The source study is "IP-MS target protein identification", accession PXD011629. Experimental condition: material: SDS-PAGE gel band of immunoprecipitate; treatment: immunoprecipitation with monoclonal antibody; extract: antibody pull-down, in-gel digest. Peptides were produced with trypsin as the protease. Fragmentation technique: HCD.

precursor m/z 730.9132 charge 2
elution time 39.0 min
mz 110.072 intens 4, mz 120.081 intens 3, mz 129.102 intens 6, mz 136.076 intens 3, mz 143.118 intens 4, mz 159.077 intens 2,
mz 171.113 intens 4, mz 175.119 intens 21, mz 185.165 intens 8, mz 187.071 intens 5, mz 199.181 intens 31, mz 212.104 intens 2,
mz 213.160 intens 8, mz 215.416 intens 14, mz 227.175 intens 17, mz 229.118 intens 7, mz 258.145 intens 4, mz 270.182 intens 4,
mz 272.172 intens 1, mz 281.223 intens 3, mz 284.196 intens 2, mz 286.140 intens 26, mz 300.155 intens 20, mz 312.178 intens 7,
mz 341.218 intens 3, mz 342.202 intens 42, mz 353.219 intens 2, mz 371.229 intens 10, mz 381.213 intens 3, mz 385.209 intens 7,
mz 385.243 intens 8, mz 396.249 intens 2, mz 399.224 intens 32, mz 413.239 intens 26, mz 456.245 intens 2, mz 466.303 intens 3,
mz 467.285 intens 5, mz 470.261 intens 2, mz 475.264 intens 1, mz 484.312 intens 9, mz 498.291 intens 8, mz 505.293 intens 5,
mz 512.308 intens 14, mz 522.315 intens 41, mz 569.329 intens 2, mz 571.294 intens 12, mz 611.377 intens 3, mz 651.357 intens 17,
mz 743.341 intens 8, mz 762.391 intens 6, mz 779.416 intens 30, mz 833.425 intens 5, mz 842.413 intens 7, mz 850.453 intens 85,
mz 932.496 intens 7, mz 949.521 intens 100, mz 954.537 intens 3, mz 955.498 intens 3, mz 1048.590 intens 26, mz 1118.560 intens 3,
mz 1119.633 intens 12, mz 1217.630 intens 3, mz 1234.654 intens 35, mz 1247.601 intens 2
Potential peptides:
#1 ILDAVVAQEPLHR [near certain]
Modifications: none; Mass error: -2.0 ppm; Cleavages seen: 10 of 12; Species: Homo sapiens; Measured neutral mass: 1459.812 Da
Labelled peaks:
m/z 949.52: y8
m/z 850.45: y7
m/z 342.20: b3
m/z 522.32: y4
m/z 1234.65: y11
m/z 399.22: internal LDAV
m/z 199.18: a2
m/z 779.42: y6
m/z 413.24: b4
m/z 286.14: internal DAV
m/z 1048.59: y9
m/z 175.12: y1
m/z 300.16: internal LDA
m/z 227.18: b2
m/z 651.36: y5
m/z 512.31: b5
m/z 1119.63: y10
m/z 484.31: a5
m/z 385.24: a4
m/z 385.21: internal DAVV
m/z 312.18: y2
m/z 229.12: internal LD
m/z 932.50: y8-NH3
m/z 762.39: y6-NH3
m/z 187.07: internal DA
m/z 505.29: y4-NH3
m/z 833.43: y7-NH3
m/z 171.11: internal AV
m/z 110.07: Imm-H
m/z 270.18: internal AVV
m/z 143.12: internal AV-CO
m/z 1217.63: y11-NH3
m/z 611.38: b6
m/z 341.22: internal AVVA
m/z 159.08: internal DA-CO
m/z 475.26: y8(2+)